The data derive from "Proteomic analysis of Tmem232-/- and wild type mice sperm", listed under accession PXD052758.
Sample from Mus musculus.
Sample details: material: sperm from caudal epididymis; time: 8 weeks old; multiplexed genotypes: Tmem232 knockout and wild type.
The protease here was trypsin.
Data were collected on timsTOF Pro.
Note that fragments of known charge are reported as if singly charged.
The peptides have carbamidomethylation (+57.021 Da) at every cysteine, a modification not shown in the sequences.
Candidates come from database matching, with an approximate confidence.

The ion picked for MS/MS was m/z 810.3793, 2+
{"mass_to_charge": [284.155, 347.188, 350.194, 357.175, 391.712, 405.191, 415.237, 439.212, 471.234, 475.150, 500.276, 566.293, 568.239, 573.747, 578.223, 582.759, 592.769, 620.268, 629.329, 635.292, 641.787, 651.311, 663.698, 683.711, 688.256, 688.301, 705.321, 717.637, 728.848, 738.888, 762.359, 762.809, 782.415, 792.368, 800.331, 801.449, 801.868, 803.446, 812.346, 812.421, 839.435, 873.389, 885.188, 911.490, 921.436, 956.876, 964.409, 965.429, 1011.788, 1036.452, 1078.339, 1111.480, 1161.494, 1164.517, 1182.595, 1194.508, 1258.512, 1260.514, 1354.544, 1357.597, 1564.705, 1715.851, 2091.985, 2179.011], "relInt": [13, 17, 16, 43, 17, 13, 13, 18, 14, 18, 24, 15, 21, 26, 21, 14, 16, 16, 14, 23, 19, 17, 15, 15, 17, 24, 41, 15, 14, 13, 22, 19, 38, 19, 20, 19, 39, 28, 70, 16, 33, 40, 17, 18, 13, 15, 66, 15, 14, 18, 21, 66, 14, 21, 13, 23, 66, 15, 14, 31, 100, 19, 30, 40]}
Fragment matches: b3 357.175; b4-NH3 439.212; y4 500.276; b5-H2O 566.293; y9^2 582.759; parent-NH3^2 801.868; y7 873.389; y8 1036.452; y9 1164.517
Peptide: QEVVQYEDEPDLR (0.99)
PTMs: none | Elemental formula: C69H106N18O27 | Precursor error: -2.1 ppm | Bonds covered: 5 of 12 | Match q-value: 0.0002 | Organism: Mus musculus | Order not fixed by the main ion series: Q1-V3, E7-E9, P10-R13